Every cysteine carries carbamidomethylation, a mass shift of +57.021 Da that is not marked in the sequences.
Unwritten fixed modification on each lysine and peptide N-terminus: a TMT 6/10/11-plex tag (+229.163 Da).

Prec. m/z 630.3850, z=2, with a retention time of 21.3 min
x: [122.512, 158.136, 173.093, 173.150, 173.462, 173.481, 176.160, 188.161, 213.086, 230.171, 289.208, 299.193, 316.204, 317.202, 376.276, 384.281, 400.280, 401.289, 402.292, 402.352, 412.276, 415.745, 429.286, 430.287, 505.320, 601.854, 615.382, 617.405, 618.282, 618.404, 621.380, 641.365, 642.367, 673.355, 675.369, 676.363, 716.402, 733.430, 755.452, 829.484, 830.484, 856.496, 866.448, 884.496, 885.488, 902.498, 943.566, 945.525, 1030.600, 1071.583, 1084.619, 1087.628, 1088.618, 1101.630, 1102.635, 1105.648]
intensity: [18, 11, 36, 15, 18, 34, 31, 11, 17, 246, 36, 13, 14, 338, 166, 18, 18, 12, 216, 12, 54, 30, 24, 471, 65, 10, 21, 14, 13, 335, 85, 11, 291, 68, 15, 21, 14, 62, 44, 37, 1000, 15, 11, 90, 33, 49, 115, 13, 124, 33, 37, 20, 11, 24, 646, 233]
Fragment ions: y1 +K (376.276), y2 +E (505.320), y3 +L (618.404), y4 +D (733.430), y5 +P (830.484), y5^2+ (415.745), y6 +I (943.566), b1 +S (317.202), b2 +I (430.287), b4 +PD (642.367), b5 +L (755.452), b6 +E (884.496), y4-NH3 (716.402), b2-H2O (412.276), a1 (289.208), a2 (402.292), a6 (856.496), precursor-H2O^2+ (621.380), int(PD) (213.086), cleaved tag (230.171)
Top candidate: SIPDLEK
Reliability: 99%
PTMs: only the fixed ones | Formula: C51[13C]8H100N10[15N]2O17 | Theoretical neutral mass: 1258.7538 Da | Precursor mass error: +1.3 ppm | Cleavages seen: 6 of 6 | Protein: Sugar phosphate transporter domain-containing protein (CHLRE_03g162000v5, A8IFX8) | Taxon: Chlamydomonas reinhardtii | Precursor neutral mass: 1258.755 Da | Order not fixed by the main ion series: none

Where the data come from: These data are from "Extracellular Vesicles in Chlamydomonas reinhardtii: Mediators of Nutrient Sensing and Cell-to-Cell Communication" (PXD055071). The sample under study is from Chlamydomonas reinhardtii. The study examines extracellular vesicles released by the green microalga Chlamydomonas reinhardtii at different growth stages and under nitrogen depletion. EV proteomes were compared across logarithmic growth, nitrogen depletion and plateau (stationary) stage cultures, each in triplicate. Sample details: material: extracellular vesicles from culture medium. Digest: trypsin. MS2 spectra: HCD, acquired on Orbitrap Fusion.